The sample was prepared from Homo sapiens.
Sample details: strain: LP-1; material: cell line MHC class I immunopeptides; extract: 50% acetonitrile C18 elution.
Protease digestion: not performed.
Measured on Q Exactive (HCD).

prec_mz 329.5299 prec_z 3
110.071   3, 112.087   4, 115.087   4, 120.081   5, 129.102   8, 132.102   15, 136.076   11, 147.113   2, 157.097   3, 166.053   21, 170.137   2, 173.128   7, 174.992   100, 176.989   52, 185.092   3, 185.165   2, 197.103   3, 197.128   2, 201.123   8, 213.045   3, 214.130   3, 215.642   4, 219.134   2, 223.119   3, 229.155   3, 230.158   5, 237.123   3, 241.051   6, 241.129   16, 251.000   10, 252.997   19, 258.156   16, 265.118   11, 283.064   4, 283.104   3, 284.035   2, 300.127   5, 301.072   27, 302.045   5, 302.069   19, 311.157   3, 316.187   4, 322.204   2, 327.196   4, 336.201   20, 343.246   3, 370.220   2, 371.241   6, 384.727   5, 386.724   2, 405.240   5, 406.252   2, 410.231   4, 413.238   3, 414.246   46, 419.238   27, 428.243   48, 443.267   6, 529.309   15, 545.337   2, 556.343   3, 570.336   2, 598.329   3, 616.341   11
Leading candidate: RTLSPRGSL
ID confidence: confident, 98%
PTMs: none | Elemental formula: C41H75N15O13 | Monoisotopic mass: 985.5669 Da | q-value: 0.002 | Protein match: Cardiac-enriched FHL2-interacting protein (CEFIP, Q711Q0) | Position in protein: 1135-1143 | Organism: Homo sapiens
Fragment annotation:
112.087,imm. R-NH3
132.102,y1
201.123,y2-H2O
219.134,y2
230.158,a2
241.129,b2-NH3
258.156,b2
343.246,a3
371.241,b3
384.727,b7++
414.246,y4-H2O
419.238,b8-H2O++
428.243,b8++
529.309,y5
598.329,y6-H2O
616.341,y6